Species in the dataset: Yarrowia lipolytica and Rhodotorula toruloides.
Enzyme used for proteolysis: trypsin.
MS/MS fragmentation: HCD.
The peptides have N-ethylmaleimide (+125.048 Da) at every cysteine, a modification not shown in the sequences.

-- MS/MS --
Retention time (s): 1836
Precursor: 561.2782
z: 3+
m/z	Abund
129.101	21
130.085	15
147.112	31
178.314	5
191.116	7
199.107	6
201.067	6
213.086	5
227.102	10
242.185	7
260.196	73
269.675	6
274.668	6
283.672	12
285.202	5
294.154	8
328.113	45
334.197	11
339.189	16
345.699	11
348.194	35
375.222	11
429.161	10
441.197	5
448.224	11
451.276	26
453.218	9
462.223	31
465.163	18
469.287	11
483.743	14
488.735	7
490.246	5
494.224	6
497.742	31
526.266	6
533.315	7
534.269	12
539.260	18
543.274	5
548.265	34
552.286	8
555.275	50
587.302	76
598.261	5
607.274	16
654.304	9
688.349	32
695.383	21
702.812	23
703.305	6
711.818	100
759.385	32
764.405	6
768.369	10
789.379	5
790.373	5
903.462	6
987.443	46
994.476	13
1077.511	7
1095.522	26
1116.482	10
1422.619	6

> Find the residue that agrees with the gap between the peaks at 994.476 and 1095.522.
Observed difference: 101.046. Matching residue: threonine (T). Residue mass: 101.048.

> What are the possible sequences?
RKPSPECATPDDIK (prob. 0.99)

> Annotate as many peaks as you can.
y1-H2O+ = 129.101 | y1-NH3+ = 130.085 | y1+ = 147.112 | int TP = 199.107 | int PD = 213.086 | int PE = 227.102 | y2-H2O+ = 242.185 | y2+ = 260.196 | b5-H2O++ = 274.668 | b5++ = 283.672 | b2+ = 285.202 | y5++ = 294.154 | int PDD = 328.113 | b6-H2O++ = 339.189 | b6++ = 348.194 | y3+ = 375.222 | int TPDD = 429.161 | int PDDI = 441.197 | b4-H2O+ = 451.276 | b7-H2O++ = 453.218 | b7++ = 462.223 | b4+ = 469.287 | b8-H2O++ = 488.735 | y4+ = 490.246 | y8++ = 494.224 | b8++ = 497.742 | b9-H2O++ = 539.260 | b9++ = 548.265 | prec-H2O+++ = 555.275 | y5+ = 587.302 | y10-H2O++ = 598.261 | y10++ = 607.274 | b11++ = 654.304 | y6+ = 688.349 | b6+ = 695.383 | b12-H2O++ = 702.812 | b12-NH3++ = 703.305 | b12++ = 711.818 | y7+ = 759.385 | y8+ = 987.443 | b8+ = 994.476 | b9-H2O+ = 1077.511 | b9+ = 1095.522 | y9+ = 1116.482 | b12+ = 1422.619